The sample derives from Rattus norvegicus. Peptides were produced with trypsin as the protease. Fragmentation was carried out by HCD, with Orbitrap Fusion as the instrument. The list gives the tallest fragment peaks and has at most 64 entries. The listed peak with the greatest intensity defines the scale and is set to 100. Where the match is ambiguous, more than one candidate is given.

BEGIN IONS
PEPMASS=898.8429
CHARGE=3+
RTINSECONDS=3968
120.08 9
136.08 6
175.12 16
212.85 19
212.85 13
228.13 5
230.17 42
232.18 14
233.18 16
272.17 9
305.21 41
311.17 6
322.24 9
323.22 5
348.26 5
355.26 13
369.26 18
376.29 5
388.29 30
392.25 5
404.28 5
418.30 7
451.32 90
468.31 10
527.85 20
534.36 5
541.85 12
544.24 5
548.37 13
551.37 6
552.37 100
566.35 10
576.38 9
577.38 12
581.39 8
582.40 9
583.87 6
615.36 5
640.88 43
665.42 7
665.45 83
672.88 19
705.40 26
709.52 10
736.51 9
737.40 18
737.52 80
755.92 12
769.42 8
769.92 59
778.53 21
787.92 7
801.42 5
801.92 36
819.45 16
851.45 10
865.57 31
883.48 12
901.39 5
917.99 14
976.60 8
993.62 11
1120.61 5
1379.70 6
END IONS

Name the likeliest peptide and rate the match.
{"(+304.21)-K(+304.21)PTFM(+15.99)DEEVQSILTK(+304.21)": "99%"}

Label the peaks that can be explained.
y(1): 451.32
y(2): 552.37
y(3): 665.45
y(4): 778.53
y(5): 865.57
y(6): 993.62
b(1): 737.52
b(1)²⁺: 369.26
b(3)²⁺: 468.31
b(4)²⁺: 541.85
b(5)²⁺: 615.36
b(6)²⁺: 672.88
b(7)²⁺: 737.40
b(8)²⁺: 801.92
b(9)²⁺: 851.45
y(2)-H2O: 534.36
y(6)-NH3: 976.60
a(1): 709.52
internal VQ: 228.13
imm. F: 120.08
cleaved tag: 305.21

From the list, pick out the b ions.
b1, b3, b4, b5, b6, b7, b8 and b9.

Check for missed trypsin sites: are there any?
It has none.

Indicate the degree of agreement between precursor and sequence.
Theoretical m/z = 898.8450, thus error = -2.3 ppm.

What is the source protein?
Mitochondrial ribosomal protein S22 (Mrps22, Q0D2L2), residues 66 to 80.